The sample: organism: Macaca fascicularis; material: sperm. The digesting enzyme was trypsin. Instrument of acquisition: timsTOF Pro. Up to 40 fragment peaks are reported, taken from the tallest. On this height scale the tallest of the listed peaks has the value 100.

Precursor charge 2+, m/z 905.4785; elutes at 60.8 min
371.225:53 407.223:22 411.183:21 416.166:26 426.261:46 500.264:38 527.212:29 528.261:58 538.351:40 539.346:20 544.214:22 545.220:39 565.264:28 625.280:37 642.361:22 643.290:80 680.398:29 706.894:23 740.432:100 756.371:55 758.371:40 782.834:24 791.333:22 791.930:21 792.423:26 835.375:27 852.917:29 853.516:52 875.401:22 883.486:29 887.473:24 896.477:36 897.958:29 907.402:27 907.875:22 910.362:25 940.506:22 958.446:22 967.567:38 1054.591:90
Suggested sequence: VEGLEDLSNLTTLHLR
Confidence in the match: 0.90
Competing matches: -
Molecular formula: C78H132N22O27 | Monoisotopic mass: 1808.9632 Da | Bonds covered: 7 of 15 | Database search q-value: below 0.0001 | Observed mass: 1808.942 Da | Order taken from the database: V1-E5, L13-R16
Ion assignments:
* 500.26 = a(5)
* 528.26 = b(5)
* 538.35 = y(4)
* 625.28 = b(6)-H2O
* 643.29 = b(6)
* 740.43 = y(6)
* 756.37 = b(7)
* 853.52 = y(7)
* 896.48 = p-H2O++
* 967.57 = y(8)
* 1054.59 = y(9)